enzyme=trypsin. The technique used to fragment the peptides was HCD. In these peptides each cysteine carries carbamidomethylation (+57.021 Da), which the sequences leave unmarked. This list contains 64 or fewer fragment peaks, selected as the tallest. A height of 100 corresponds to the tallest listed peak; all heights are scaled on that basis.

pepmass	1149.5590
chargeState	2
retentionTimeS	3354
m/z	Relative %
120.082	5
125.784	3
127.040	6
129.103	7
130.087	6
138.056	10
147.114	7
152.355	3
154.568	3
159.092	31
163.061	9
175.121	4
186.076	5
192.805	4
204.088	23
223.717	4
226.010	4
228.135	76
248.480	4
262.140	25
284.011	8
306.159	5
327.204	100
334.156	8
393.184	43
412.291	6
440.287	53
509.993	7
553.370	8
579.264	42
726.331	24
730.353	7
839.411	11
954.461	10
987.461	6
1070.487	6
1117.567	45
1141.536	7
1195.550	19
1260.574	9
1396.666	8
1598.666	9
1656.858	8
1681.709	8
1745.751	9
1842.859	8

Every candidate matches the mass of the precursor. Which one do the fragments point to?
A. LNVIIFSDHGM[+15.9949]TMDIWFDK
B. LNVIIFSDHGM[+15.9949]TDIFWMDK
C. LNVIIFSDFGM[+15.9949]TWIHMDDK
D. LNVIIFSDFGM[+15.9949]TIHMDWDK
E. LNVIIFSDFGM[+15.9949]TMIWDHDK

LNVIIFSDHGM[+15.9949]TDIFWMDK, choice B. Compare the matched b and y ions: 8 for A, 13 for B, 8 for C, 8 for D and 8 for E.

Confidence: 99%
Ion assignments: y1 147.114, y2 262.140, y3 393.184, y4 579.264, y5 726.331, y6 839.411, y13 1598.666, y14 1745.751, b2 228.135, b3 327.204, b4 440.287, b5 553.370, b13++ 730.353, y1-H2O 129.103, y1-NH3 130.087, y10-CH4SO 1195.550, a4 412.291, internal FW-CO 306.159, internal FW 334.156, imm(F) 120.082, imm(W) 159.092